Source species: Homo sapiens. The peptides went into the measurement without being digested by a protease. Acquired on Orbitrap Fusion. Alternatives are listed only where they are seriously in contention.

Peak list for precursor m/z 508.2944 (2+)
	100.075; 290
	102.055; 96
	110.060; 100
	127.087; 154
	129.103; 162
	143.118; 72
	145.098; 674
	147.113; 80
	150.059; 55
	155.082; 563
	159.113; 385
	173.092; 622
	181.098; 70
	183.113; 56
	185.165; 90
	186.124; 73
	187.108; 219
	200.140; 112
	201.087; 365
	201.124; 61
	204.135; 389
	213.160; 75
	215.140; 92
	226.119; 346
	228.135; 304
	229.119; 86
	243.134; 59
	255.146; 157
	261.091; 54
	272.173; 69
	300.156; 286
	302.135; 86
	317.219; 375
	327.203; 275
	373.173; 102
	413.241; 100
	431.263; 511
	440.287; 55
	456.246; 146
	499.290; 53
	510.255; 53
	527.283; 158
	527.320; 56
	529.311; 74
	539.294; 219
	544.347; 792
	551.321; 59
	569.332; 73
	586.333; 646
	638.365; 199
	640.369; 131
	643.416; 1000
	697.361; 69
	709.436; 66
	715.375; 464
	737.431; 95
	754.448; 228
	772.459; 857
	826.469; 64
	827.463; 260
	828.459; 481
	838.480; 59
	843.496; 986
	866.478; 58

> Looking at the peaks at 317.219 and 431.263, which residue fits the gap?
The gap is 114.044, which matches asparagine (N), residue mass 114.043.

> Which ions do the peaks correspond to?
147.113,y1+ +K
204.135,y2+ +G
317.219,y3+ +I
431.263,y4+ +N
544.347,y5+ +L
643.416,y6+ +V
772.459,y7+ +E
843.496,y8+ +A
173.092,b2+ +AT
373.173,b4+ +AE
129.103,y1-H2O+
186.124,y2-H2O+
187.108,y2-NH3+
527.320,y5-NH3+
754.448,y7-H2O+
826.469,y8-NH3+
155.082,b2-H2O+
226.119,b3-H2O+
145.098,a2+
499.290,precursor-H2O++
185.165,internal VL-CO
200.140,internal LN-CO
201.087,internal AE
201.124,internal EV-CO
213.160,internal VL
228.135,internal LN
229.119,internal EV
300.156,internal AEV
302.135,internal TAE
327.203,internal VLN
413.241,internal AEVL
440.287,internal VLNI
456.246,internal EVLN
102.055,immonium E

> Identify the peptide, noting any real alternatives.
ATAEVLNIGK
Confidence in the match: firm, 99%
Could also be: none close
Likely co-fragmented peptide: SVLEGSGLPR (2+, m/z 507.78): y2+ 272.173, y5+ 529.311, y6+ 586.333, y7+ 715.375, y8+ 828.459